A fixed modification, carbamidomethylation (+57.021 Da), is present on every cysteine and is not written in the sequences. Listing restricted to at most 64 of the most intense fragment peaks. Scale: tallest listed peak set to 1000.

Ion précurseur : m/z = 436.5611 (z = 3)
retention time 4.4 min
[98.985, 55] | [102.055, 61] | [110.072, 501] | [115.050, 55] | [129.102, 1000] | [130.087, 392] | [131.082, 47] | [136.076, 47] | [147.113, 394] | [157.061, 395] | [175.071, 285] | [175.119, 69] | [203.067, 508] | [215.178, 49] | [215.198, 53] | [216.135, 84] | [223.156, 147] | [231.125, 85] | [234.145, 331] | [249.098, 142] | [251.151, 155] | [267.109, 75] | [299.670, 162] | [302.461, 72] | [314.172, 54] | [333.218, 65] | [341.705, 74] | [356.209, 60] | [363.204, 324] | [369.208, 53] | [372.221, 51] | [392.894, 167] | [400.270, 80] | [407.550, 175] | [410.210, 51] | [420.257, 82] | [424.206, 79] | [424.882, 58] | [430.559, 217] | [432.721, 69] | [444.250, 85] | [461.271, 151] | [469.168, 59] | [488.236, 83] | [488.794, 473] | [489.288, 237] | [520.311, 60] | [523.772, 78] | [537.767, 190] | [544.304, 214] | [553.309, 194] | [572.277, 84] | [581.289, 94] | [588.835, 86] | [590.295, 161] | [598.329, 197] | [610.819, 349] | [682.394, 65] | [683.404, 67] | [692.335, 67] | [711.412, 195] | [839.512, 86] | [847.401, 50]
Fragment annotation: 147.113 = y1 +K, 234.145 = y2 +S, 333.218 = y3 +V, 461.271 = y4 +Q, 598.329 = y5 +H, 299.670 = y5++, 711.412 = y6 +I, 356.209 = y6++, 839.512 = y7 +K, 420.257 = y7++, 488.794 = y8++ +H, 553.309 = y9++ +E, 369.208 = y9+++, 610.819 = y10++ +D, 407.550 = y10+++, 203.067 = b2 +SD, 469.168 = b4 +EH, 847.401 = b7 +KIH, 424.206 = b7++, 488.236 = b8++ +Q, 537.767 = b9++ +V, 581.289 = b10++ +S, 129.102 = y1-H2O, 130.087 = y1-NH3, 216.135 = y2-H2O, 444.250 = y4-NH3, 544.304 = y9-H2O++, 692.335 = b6-H2O, 572.277 = b10-H2O++, 175.071 = a2, 430.559 = parent-H2O+++, 223.156 = IH-CO internal, 249.098 = EH-H2O internal, 251.151 = IH internal, 267.109 = EH internal, 102.055 = immonium E, 110.072 = immonium H
Call: SDEHKIHQVSK, probability 99%
PTMs: none; Precursor error: -1.1 ppm; Bonds covered: 10 of 10; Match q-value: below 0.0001; Protein's organism: Nasonia vitripennis; Neutral mass: 1306.661 Da

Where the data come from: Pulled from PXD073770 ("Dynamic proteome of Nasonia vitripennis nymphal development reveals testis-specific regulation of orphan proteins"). Sample origin: Nasonia vitripennis. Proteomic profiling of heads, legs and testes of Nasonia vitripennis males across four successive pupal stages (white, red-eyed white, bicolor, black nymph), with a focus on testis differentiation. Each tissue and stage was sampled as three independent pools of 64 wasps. The protein sample was treated with trypsin for digestion. Analysis was carried out on Q Exactive HF.